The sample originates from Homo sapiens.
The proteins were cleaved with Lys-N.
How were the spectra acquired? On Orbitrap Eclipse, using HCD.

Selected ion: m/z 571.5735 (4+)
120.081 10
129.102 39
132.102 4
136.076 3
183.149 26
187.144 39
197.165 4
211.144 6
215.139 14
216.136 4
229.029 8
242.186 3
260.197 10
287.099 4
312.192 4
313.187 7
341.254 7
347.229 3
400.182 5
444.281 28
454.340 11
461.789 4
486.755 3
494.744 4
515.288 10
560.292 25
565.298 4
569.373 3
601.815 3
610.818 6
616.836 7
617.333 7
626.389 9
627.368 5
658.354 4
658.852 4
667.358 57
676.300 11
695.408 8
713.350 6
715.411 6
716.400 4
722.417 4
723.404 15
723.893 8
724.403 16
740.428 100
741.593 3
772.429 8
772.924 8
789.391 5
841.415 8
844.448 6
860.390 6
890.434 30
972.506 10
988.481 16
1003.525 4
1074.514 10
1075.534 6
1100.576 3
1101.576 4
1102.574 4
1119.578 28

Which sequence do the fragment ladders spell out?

The precursor at m/z 571.5735, charge 4+, has a neutral mass of 2282.265 Da.

y ladder, read from the C-terminal end, beginning with water plus a proton (19.018):
y1 132.102: +113.084 = L/I
y2 260.197: +128.095 = K
y3 347.229: +87.032 = S
y4 444.281: +97.052 = P
y6 715.411: +271.130 = a gap that fits D + R (order open)
y7 844.448: +129.037 = E
y8 972.506: +128.058 = Q
y9 1119.578: +147.072 = F
What is left from the last y ion to MH+: 1163.69 = a stretch that the mass alone does not identify

In the b series, reading runs from the N-terminus and begins at a proton (1.007):
b2 242.186: +241.179 = a gap that fits K + L/I (order open)
b3 341.254: +99.068 = V
b4 454.340: +113.086 = L/I
b5 569.373: +115.033 = perhaps D
b6 626.389: +57.016 = G
b7 740.428: +114.039 = N

Joining the ladders at b 740.428 and y 1119.578: 424.27 = a stretch that the mass alone does not identify

Together the steps give [gap 241.179]VL[gap 115.033]GN[gap 424.27]FQE[gap 271.130]PSKL, with each open stretch written as its mass. L = Leu or Ile.

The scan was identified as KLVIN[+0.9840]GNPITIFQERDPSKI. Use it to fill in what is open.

241.179: KL, 241.179 by calculation
115.033: N[+0.9840], 115.027 by calculation
424.27: PITI, 424.269 by calculation
271.130: RD, 271.128 by calculation
Peptide mass: 2282.263 Da (calculated).

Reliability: firm, 98%
Peak assignments:
* 120.081 = imm F
* 132.102 = y1
* 183.149 = int. PI-CO
* 187.144 = int. IT-CO
* 211.144 = int. PI
* 215.139 = int. IT
* 216.136 = int. SK
* 242.186 = b2
* 260.197 = y2
* 287.099 = int. N[+0.9840]GN
* 312.192 = int. PIT
* 313.187 = int. PSK
* 341.254 = b3
* 347.229 = y3
* 400.182 = int. IN[+0.9840]GN
* 444.281 = y4
* 454.340 = b4
* 486.755 = y8²⁺
* 515.288 = y13³⁺
* 560.292 = y9²⁺
* 569.373 = b5
* 616.836 = y10²⁺
* 617.333 = y10²⁺ iso1
* 626.389 = b6
* 658.354 = y11-H2O²⁺
* 658.852 = y11-NH3²⁺
* 667.358 = y11²⁺
* 715.411 = y6
* 722.417 = b7-H2O
* 723.404 = b7-NH3
* 723.893 = y12²⁺
* 740.428 = b7
* 772.429 = y13²⁺
* 772.924 = y13²⁺ iso1
* 844.448 = y7
* 972.506 = y8
* 1003.525 = b18-H2O²⁺
* 1101.576 = y9-H2O
* 1102.574 = y9-H2O iso1
* 1119.578 = y9